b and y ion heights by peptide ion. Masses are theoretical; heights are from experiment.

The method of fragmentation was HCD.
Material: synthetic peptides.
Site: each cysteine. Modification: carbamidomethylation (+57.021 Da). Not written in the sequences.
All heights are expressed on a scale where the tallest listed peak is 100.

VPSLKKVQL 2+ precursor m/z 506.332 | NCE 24
m=197.1284;h=8 "b2"|m=260.1605;h=2 "y2"|m=284.1605;h=2 "b3"|m=397.2445;h=3 "b4"|m=408.2711;h=12 "y7^2+"
m=440.7844;h=11 "b8^2+"|m=456.7975;h=100 "y8^2+"|m=487.3239;h=2 "y4"|m=525.3395;h=2 "b5"|m=615.4188;h=5 "y5"
m=653.4344;h=3 "b6"|m=728.5029;h=4 "y6"|m=752.5029;h=3 "b7"|m=815.5349;h=18 "y7"|m=912.5877;h=7 "y8"

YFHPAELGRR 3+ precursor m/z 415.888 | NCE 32
m=175.1190;h=14 "y1"|m=251.1664;h=8 "y4^2+"|m=315.6877;h=1 "y5^2+"|m=351.2063;h=4 "y6^2+"|m=388.2415;h=2 "y3"
m=399.7327;h=100 "y7^2+"|m=448.1979;h=5 "b3"|m=468.2621;h=16 "y8^2+"|m=501.3256;h=2 "y4"|m=541.7963;h=5 "y9^2+"
m=630.3682;h=2 "y5"|m=701.4053;h=3 "y6"|m=798.4581;h=5 "y7"

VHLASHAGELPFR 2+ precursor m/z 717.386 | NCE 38
m=175.1190;h=10 "y1"|m=237.1346;h=100 "b2"|m=322.1874;h=4 "y2"|m=350.2187;h=41 "b3"|m=419.2401;h=15 "y3"
m=421.2558;h=5 "b4"|m=463.7458;h=6 "y8^2+"|m=507.2618;h=3 "y9^2+"|m=508.2696;h=3 "b10^2+"|m=532.3242;h=20 "y4"
m=542.7803;h=2 "y10^2+"|m=599.3224;h=5 "y11^2+"|m=645.3467;h=2 "b6"|m=661.3668;h=2 "y5"|m=667.8518;h=7 "y12^2+"
m=716.3839;h=1 "b7"|m=718.3882;h=19 "y6"|m=789.4254;h=26 "y7"|m=902.4479;h=1 "b9"|m=926.4843;h=16 "y8"
m=1013.5163;h=24 "y9"|m=1084.5535;h=41 "y10"|m=1197.6375;h=31 "y11"

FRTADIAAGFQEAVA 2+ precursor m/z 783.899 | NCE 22
m=189.1234;h=7 "y2"|m=260.1605;h=2 "y3"|m=304.1768;h=2 "b2"|m=389.2031;h=2 "y4"|m=517.2617;h=4 "y5"
m=525.7720;h=4 "b10^2+"|m=589.8013;h=8 "b11^2+"|m=591.2885;h=3 "b5"|m=654.3226;h=47 "b12^2+"|m=689.8411;h=100 "b13^2+"
m=704.3726;h=17 "b6"|m=721.3515;h=2 "y7"|m=739.3754;h=54 "b14^2+"|m=775.4097;h=18 "b7"|m=792.3887;h=3 "y8"
m=846.4468;h=14 "b8"|m=863.4258;h=3 "y9"|m=903.4683;h=4 "b9"|m=1050.5367;h=9 "b10"|m=1178.5953;h=7 "b11"
m=1307.6378;h=6 "b12"|m=1378.6750;h=10 "b13"

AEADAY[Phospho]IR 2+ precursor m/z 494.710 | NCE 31
m=175.1190;h=9 "y1"|m=201.0870;h=55 "b2"|m=272.1241;h=4 "b3"|m=288.2030;h=8 "y2"|m=301.6385;h=2 "y4^2+"
m=359.1520;h=4 "y5^2+"|m=387.1510;h=1 "b4"|m=394.6706;h=1 "y6^2+"|m=531.2327;h=18 "y3"|m=602.2698;h=50 "y4"
m=717.2968;h=46 "y5"|m=788.3339;h=100 "y6"|m=917.3765;h=2 "y7"

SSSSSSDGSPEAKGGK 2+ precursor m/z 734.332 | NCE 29
m=147.1128;h=6 "y1"|m=175.0713;h=27 "b2"|m=204.1343;h=4 "y2"|m=261.1557;h=55 "y3"|m=262.1034;h=7 "b3"
m=349.1354;h=4 "b4"|m=389.2507;h=21 "y4"|m=436.1674;h=4 "b5"|m=460.2878;h=29 "y5"|m=516.7515;h=6 "y11^2+"
m=560.2675;h=17 "y12^2+"|m=603.7835;h=37 "y13^2+"|m=638.2264;h=5 "b7"|m=647.2995;h=81 "y14^2+"|m=686.3832;h=100 "y7"
m=690.8155;h=24 "y15^2+"|m=773.4152;h=27 "y8"|m=782.2799;h=10 "b9"|m=830.4366;h=74 "y9"|m=945.4636;h=56 "y10"
m=1032.4956;h=76 "y11"|m=1119.5277;h=47 "y12"|m=1206.5597;h=26 "y13"|m=1264.5288;h=5 "b14"|m=1293.5917;h=18 "y14"

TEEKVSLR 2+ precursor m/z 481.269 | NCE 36
m=175.1190;h=100 "y1"|m=231.0975;h=50 "b2"|m=288.2030;h=6 "y2"|m=301.7029;h=6 "y5^2+"|m=360.1401;h=5 "b3"
m=366.2242;h=3 "y6^2+"|m=375.2350;h=59 "y3"|m=430.7455;h=1 "y7^2+"|m=474.3035;h=96 "y4"|m=587.3035;h=2 "b5"
m=602.3984;h=61 "y5"|m=731.4410;h=79 "y6"|m=860.4836;h=7 "y7"

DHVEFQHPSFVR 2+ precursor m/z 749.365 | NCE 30
m=175.1190;h=11 "y1"|m=253.0931;h=100 "b2"|m=352.1616;h=39 "b3"|m=481.2041;h=26 "b4"|m=605.3406;h=68 "y5"
m=623.3224;h=15 "y10^2+"|m=628.2725;h=11 "b5"|m=691.8518;h=31 "y11^2+"|m=742.3995;h=32 "y6"|m=756.3311;h=17 "b6"
m=870.4581;h=23 "y7"|m=893.3900;h=18 "b7"|m=1017.5265;h=41 "y8"|m=1146.5691;h=78 "y9"|m=1245.6375;h=47 "y10"

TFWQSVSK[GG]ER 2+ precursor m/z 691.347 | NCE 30
m=175.1190;h=6 "y1"|m=249.1234;h=20 "b2"|m=304.1616;h=6 "y2"|m=435.2027;h=10 "b3"|m=474.2489;h=2 "y7^2+"
m=546.2994;h=7 "y3"|m=563.2612;h=4 "b4"|m=567.2885;h=17 "y8^2+"|m=633.3315;h=45 "y4"|m=640.8228;h=2 "y9^2+"
m=650.2933;h=2 "b5"|m=732.3999;h=25 "y5"|m=819.4319;h=100 "y6"|m=947.4905;h=60 "y7"|m=1133.5698;h=34 "y8"

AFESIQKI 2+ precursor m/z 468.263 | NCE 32
m=132.1019;h=24 "y1"|m=219.1128;h=97 "b2"|m=260.1969;h=100 "y2"|m=348.1554;h=13 "b3"|m=388.2554;h=53 "y3"
m=501.3395;h=15 "y4"|m=588.3715;h=79 "y5"|m=717.4141;h=88 "y6"|m=864.4825;h=12 "y7"